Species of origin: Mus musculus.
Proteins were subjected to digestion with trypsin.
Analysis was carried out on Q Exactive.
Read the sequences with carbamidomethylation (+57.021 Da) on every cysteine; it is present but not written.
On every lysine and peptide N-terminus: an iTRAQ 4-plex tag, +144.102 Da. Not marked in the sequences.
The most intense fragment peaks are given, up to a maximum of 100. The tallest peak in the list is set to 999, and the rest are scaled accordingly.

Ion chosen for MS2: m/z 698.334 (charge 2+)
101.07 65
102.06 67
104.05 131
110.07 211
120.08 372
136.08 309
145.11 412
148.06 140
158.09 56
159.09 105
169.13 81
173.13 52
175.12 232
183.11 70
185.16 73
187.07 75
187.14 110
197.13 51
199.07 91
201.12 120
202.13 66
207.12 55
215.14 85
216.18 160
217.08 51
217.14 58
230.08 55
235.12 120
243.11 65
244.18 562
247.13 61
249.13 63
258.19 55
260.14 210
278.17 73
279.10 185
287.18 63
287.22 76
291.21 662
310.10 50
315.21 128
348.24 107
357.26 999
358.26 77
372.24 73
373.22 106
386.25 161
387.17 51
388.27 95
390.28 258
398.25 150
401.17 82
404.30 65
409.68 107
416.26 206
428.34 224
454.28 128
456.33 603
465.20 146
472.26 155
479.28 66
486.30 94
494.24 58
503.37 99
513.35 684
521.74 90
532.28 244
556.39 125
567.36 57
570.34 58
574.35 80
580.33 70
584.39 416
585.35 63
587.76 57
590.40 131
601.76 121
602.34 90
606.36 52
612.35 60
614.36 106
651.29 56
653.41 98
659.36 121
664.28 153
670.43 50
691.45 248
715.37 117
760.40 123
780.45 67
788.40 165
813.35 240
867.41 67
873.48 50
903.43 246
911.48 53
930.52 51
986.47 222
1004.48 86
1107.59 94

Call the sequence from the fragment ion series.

Since the precursor at m/z 698.334 has charge 2+, its neutral mass is 1394.653 Da.

b series, read from the N-terminus, beginning at a proton (1.007):
b1 202.13: +201.12 = G with the terminal +144.10
b2 315.21: +113.08 = L/I
b3 416.26: +101.05 = T
b4 602.34: +186.08 = W
b5 659.36: +57.02 = G
b6 788.40: +129.04 = E
b7 903.43: +115.03 = D
b8 1004.48: +101.05 = T
Final b -> MH+ less water: 373.17 = a stretch that the mass alone does not identify

That gives GLTWGEDT[373.17 Da]; these steps do not settle the rest. Mass does not tell L from I, so L stands for either.

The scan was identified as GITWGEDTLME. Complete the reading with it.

373.17 Da is LME, whose residues add up to 373.167.
The peptide's calculated mass is 1394.651 Da.

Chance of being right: 99%
Fragment annotation: 102.06 [imm. E]; 104.05 [imm. M]; 145.11 [intact tag]; 148.06 [y1]; 159.09 [imm. W]; 202.13 [b1]; 279.10 [y2]; 287.22 [a2]; 315.21 [b2]; 388.27 [a3]; 398.25 [b3-H2O]; 416.26 [b3]; 574.35 [a4]; 602.34 [b4]; 659.36 [b5]; 788.40 [b6]; 903.43 [b7]; 986.47 [b8-H2O]; 1004.48 [b8]